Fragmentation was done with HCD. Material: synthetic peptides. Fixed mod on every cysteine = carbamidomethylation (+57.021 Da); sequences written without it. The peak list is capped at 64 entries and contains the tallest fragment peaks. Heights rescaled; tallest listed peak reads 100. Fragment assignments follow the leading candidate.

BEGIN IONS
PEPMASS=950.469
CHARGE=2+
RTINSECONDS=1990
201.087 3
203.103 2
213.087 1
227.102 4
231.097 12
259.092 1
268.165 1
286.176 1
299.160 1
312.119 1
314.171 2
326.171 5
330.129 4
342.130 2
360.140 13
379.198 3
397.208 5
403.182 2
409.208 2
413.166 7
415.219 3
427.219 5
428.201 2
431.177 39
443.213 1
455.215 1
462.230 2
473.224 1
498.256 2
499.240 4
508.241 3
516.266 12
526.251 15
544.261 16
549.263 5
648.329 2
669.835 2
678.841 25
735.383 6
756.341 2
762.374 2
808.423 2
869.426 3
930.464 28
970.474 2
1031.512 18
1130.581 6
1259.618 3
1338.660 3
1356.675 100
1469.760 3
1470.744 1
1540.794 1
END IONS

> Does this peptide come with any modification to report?
Modifications to report: none.

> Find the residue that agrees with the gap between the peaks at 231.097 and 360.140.
It works out to 129.043, which fits glutamate (E) (residue mass 129.043).

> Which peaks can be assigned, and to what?
y6 = 462.230, y7 = 549.263, y8 = 648.329, y9 = 762.374, y11 = 930.464, y12 = 1031.512, y13 = 1130.581, y14 = 1259.618, y15 = 1356.675, y15++ = 678.841, y16 = 1469.760, y16++ = 735.383, y17 = 1540.794, b2 = 231.097, b3 = 360.140, b4 = 431.177, b5 = 544.261, b8 = 869.426, b9 = 970.474, y15-H2O = 1338.660, y15-H2O++ = 669.835, b2-H2O = 213.087, b3-H2O = 342.130, b4-H2O = 413.166, b5-H2O = 526.251, a2 = 203.103, a4 = 403.182, a5 = 516.266, int EA = 201.087, int PE = 227.102, int EE = 259.092, int EEA-H2O = 312.119, int EAL = 314.171, int PEV = 326.171, int EEA = 330.129, int PEVT = 427.219, int EEAL = 443.213

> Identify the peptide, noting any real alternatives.
- TEEALPEVTPANVSGGGGSK (99%)

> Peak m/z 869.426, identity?
You are looking at b8 at m/z 869.426, which corresponds to the first 8 residues (TEEALPEV), charge 1+.

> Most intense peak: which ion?
The ion observed at m/z 1356.675 is y15. It represents the last 15 residues (PEVTPANVSGGGGSK), charge 1+.

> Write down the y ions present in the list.
y6, y7, y8, y9, y11, y12, y13, y14, y15, y16 and y17.